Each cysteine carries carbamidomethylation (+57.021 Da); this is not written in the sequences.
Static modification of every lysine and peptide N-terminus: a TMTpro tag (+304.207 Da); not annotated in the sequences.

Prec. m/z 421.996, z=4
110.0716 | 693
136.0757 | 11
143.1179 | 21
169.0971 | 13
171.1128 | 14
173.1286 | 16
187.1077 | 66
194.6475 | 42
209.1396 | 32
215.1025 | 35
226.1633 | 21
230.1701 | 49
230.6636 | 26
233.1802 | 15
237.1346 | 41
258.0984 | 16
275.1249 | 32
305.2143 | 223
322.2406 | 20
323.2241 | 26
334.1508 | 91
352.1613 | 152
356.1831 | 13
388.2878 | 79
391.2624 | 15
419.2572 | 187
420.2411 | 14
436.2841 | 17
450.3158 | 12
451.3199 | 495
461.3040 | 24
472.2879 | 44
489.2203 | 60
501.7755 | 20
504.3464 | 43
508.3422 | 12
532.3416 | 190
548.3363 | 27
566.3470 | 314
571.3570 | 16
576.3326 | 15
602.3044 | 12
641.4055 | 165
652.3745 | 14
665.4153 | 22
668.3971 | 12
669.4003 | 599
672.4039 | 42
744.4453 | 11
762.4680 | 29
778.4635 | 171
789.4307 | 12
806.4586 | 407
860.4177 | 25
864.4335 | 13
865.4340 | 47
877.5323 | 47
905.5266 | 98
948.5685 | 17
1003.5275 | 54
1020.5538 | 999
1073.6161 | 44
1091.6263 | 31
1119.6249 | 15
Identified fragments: y1+ +K at 451.3199, y1++ at 226.1633, y2+ +D at 566.3470, y3+ +V at 665.4153, b1+ +N at 419.2572, b2+ +L at 532.3416, b3+ +H at 669.4003, b4+ +H at 806.4586, b5+ +V at 905.5266, b6+ +D at 1020.5538, b7+ +V at 1119.6249, y2-H2O+ at 548.3363, b3-NH3+ at 652.3745, b4-NH3+ at 789.4307, b6-NH3+ at 1003.5275, b6-H2O++ at 501.7755, a1+ at 391.2624, a2+ at 504.3464, a3+ at 641.4055, a4+ at 778.4635, a5+ at 877.5323, a7+ at 1091.6263, internal VD-CO at 187.1077, internal HV-CO at 209.1396, internal VD at 215.1025, internal HV at 237.1346, internal HH at 275.1249, internal HVD at 352.1613, internal HHVD at 489.2203, Imm-H at 110.0716, cleaved tag at 305.2143
Best match: NLHHVDVDK (near certain)
Modified residues: only the fixed ones | Theoretical neutral mass: 1683.9553 Da | Share of listed intensity explained: 86% | Bonds covered: 8 of 8 | Organism: Python bivittatus | Neutral mass: 1683.955 Da

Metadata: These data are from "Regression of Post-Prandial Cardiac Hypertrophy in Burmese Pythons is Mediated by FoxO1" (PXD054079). Source organism: Python bivittatus. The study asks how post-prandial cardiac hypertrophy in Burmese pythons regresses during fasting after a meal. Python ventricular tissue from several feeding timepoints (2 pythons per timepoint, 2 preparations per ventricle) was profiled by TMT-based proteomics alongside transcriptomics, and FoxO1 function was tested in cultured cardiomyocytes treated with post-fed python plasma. Sample details: material: heart ventricle tissue; mixed: pooled feeding timepoints (TMT multiplex). Enzyme: trypsin. Measurements were performed with Q Exactive HF-X as the instrument. Fragment peaks have been charge-reduced to 1+ wherever their charge could be determined.